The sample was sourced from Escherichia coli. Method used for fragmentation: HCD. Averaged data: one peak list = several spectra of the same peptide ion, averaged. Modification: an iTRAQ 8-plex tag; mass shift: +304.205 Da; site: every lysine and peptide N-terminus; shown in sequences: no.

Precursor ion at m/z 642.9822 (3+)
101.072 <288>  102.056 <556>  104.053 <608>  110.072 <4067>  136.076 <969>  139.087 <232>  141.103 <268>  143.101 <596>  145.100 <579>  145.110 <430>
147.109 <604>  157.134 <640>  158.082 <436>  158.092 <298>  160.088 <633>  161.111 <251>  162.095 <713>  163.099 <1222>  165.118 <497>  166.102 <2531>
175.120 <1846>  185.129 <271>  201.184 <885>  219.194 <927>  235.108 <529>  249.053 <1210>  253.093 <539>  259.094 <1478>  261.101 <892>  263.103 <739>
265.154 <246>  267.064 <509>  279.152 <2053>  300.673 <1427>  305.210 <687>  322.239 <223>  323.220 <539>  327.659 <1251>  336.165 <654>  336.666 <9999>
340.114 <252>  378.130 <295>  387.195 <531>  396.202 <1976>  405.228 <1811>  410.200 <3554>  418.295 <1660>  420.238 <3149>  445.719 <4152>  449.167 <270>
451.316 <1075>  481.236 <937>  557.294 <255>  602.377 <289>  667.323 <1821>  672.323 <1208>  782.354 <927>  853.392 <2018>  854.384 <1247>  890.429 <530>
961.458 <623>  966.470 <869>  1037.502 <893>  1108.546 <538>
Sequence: DHDFAAIADFDMVR (near certain, 99%)
Modifications: only the fixed ones | Formula: C78[13C]7H127N22[15N]O26S | Share of listed intensity explained: 66% | Source protein: Purine nucleoside phosphorylase DeoD-type (deoD, P0ABP8) | Residues the ladder does not order: F10-D11, M12-V13
Fragment annotation: 336.666: b3++ | 445.719: b5++ | 110.072: imm H | 410.200: b4++ | 420.238: b1 | 279.152: b2++ | 853.392: y7 | 175.120: y1 | 667.323: y5 | 405.228: y3 | 327.659: b3-H2O++ | 854.384: y7 M+1 | 672.323: b3 | 481.236: b6++ | 782.354: y6 | 1037.502: y9 | 966.470: y8 | 263.103: int DF | 305.210: tag ion | 157.134: int AI-CO | 961.458: b6 | 104.053: imm M | 253.093: int HD | 1108.546: y10 | 890.429: b5 | 235.108: int DF-CO | 158.092: y1-NH3 | 378.130: int DFD | 185.129: int AI | 449.167: int ADFD | 557.294: b2